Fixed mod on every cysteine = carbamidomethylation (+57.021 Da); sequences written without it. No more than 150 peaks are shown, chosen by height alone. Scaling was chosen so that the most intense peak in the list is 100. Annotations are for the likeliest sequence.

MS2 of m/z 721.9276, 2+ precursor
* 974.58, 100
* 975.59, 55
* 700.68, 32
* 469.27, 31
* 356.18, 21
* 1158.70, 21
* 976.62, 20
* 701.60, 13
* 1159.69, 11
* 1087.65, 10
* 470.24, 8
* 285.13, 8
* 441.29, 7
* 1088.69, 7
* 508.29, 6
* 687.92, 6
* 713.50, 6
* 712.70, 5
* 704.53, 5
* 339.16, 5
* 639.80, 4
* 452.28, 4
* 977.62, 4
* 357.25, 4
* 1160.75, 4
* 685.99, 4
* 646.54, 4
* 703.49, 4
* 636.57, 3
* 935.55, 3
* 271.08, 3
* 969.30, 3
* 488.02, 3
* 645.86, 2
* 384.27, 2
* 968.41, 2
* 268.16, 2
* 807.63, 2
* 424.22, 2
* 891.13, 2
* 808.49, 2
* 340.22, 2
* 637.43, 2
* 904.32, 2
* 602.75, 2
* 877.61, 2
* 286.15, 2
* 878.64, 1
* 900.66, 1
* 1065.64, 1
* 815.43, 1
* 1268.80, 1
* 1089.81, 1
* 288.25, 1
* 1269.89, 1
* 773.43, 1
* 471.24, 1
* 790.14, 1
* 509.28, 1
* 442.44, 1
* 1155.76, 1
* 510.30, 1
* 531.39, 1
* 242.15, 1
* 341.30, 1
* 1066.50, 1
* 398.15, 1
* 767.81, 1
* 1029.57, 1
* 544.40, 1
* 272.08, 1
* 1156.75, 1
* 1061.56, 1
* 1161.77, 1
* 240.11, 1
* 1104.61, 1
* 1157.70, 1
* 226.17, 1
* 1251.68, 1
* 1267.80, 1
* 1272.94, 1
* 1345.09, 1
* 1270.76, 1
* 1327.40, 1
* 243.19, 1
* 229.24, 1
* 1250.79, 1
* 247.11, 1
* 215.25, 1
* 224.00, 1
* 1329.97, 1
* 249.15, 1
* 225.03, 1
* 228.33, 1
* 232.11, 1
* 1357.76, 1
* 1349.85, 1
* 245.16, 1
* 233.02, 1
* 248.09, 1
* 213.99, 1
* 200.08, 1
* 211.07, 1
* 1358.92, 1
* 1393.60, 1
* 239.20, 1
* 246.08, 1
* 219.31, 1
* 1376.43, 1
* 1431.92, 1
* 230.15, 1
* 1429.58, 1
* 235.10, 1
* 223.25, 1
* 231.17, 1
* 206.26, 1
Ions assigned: 974.58 (y8) | 975.59 (y8 M+1) | 469.27 (b4) | 356.18 (b3) | 1158.70 (y10) | 1159.69 (y10 M+1) | 1087.65 (y9) | 470.24 (b4 M+1) | 285.13 (b2) | 441.29 (a4) | 1088.69 (y9 M+1) | 508.29 (y4) | 339.16 (b3-NH3) | 452.28 (b4-NH3) | 357.25 (b3 M+1) | 935.55 (b8) | 271.08 (y2-NH3) | 268.16 (b2-NH3) | 807.63 (b7) | 509.28 (y4 M+1)
Leading candidate: [Carbamyl]-IKAIPQLQGYLR
Assignment confidence: 0.65
Other possibilities: IK[Carbamyl]AIPQLQGYLR (confidence 0.25)
These differ only in where the modification sits.
Protein's organism: Homo sapiens

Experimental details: The study covers Homo sapiens and Mus musculus. Sample conditions: method: CID, ion trap MS/MS peak list (MaxQuant). Cleaved with trypsin. The fragment scans are low resolution (about ±0.5 m/z).